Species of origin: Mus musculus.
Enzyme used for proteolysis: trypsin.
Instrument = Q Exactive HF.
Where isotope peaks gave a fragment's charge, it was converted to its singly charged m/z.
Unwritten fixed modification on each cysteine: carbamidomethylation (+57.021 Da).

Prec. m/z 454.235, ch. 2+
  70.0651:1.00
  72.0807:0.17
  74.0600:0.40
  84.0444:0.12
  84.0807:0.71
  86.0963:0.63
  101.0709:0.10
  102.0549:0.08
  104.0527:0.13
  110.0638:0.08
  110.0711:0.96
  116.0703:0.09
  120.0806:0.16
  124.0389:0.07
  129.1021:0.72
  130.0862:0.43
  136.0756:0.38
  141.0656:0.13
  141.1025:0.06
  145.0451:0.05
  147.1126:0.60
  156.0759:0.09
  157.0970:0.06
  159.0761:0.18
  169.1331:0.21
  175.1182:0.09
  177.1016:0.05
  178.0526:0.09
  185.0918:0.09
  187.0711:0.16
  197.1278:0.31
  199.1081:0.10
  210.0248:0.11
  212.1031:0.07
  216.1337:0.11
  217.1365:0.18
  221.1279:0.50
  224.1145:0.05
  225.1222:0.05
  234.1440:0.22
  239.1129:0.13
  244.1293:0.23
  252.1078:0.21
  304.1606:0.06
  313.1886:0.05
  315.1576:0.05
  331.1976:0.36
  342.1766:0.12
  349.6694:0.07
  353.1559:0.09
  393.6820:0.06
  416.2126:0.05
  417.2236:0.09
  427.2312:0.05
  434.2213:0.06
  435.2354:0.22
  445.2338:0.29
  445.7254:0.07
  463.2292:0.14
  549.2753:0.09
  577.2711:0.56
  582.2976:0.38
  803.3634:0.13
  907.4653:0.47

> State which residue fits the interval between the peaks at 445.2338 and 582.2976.
The gap equals 137.0638 and corresponds to histidine (H), which has a residue mass of 137.0589.

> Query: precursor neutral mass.
The calculation (m/z − 1.00728) × 2 returns 906.455 Da.

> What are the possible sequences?
[Gln->pyro-Glu]-QLTHNPSK
Probability: 99%
Also possible: none

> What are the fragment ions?
imm P at 70.0651, imm T at 74.0600, a1 at 84.0444, imm K-NH3 at 84.0807, imm L/I at 86.0963, imm Q at 101.0709, imm H at 110.0711, y1-H2O at 129.1021, y1-NH3 at 130.0862, y1 at 147.1126, internal PS-CO at 157.0970, internal PS at 185.0918, a2 at 197.1278, internal NP at 212.1031, y2-H2O at 216.1337, internal HN-CO at 224.1145, b2 at 225.1222, y2 at 234.1440, internal TH at 239.1129, internal HN at 252.1078, y3-H2O at 313.1886, y3 at 331.1976, y6(2+) at 342.1766, internal THN at 353.1559, y4-H2O at 427.2312, a4 at 435.2354, y4 at 445.2338, parent-NH3(2+) at 445.7254, b4 at 463.2292, a5 at 549.2753, b5 at 577.2711, y5 at 582.2976, parent at 907.4653

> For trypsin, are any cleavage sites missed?
No missed sites.

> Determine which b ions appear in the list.
b2, b4 and b5.

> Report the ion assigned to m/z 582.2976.
The peak at m/z 582.2976 belongs to y5, i.e. the last 5 residues (HNPSK), charge 1+.

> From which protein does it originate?
Unconventional myosin-VIIa (Myo7a, P97479), residues 1178 to 1185.